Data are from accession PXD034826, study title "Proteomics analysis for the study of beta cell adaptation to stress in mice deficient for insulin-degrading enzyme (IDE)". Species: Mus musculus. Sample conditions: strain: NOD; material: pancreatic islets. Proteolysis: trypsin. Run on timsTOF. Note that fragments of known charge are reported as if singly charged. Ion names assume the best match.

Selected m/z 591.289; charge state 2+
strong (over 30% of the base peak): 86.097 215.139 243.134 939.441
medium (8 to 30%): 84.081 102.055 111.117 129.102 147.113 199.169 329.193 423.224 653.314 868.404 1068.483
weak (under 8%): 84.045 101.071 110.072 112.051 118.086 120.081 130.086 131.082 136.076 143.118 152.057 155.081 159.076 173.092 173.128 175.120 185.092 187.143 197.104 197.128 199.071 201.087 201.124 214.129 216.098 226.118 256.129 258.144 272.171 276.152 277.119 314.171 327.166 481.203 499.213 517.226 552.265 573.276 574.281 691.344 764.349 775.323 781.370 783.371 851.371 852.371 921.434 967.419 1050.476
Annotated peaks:
147.113  y1 +K
276.152  y2 +E
423.224  y3 +F
552.265  y4 +E
653.314  y5 +T
781.370  y6 +Q
868.404  y7 +S
939.441  y8 +A
1068.483  y9 +E
243.134  b2 +IE
314.171  b3 +A
129.102  y1-H2O
130.086  y1-NH3
258.144  y2-H2O
764.349  y6-NH3
851.371  y7-NH3
921.434  y8-H2O
1050.476  y9-H2O
215.139  a2
131.082  int AS-CO
159.076  int AS
173.092  int EA-CO
201.087  int EA
216.098  int SQ
277.119  int EF
84.045  E-H2O immonium
84.081  K-NH3 immonium
86.097  L/I immonium
101.071  Q immonium
102.055  E immonium
120.081  F immonium
Shortlist:
* IEASQTEFEK | 0.99
PTMs: none
Explained intensity: 75%
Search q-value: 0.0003
Protein match: Protein transport protein Sec31A (Sec31a, Q3UPL0)
Observed mass: 1180.563 Da
Residues whose order the peaks leave open: none